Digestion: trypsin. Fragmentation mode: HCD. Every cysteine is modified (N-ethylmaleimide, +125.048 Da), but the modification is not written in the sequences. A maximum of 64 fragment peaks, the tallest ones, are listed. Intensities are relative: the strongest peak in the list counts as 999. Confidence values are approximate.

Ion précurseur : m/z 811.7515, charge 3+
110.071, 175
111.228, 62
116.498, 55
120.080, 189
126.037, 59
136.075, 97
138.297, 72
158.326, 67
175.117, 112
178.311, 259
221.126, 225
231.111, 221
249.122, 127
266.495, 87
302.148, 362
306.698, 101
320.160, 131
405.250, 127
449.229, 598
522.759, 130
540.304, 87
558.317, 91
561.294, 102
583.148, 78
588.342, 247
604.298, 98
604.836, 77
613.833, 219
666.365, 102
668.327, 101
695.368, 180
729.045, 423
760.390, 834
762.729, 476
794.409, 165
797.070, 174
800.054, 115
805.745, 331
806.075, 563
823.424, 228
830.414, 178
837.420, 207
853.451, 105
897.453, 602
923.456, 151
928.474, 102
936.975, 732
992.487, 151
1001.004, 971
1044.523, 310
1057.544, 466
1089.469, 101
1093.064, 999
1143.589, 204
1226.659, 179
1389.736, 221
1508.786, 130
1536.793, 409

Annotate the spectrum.
immonium H (110.071), immonium F (120.080), immonium Y (136.075), y1 (175.117), a2 (221.126), b2-H2O (231.111), b2 (249.122), b3-H2O (302.148), b3 (320.160), y9++ (449.229), y10++ (522.759), b5 (561.294), y6 (588.342), y11++ (604.298), b11-H2O++ (604.836), b11++ (613.833), y12++ (668.327), b12++ (695.368), y20+++ (729.045), y8 (760.390), y21+++ (762.729), precursor-H2O+++ (805.745), precursor-NH3+++ (806.075), y15++ (830.414), b14++ (837.420), y9 (897.453), b16++ (923.456), y17-NH3++ (928.474), y17++ (936.975), y18-NH3++ (992.487), y18++ (1001.004), y10 (1044.523), y19++ (1057.544), y20++ (1093.064), y21++ (1143.589), b11 (1226.659), b12 (1389.736), b13 (1536.793)

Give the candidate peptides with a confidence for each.
#1 FTAIQGRPLNQYFHGDGTLAAR, probability 99%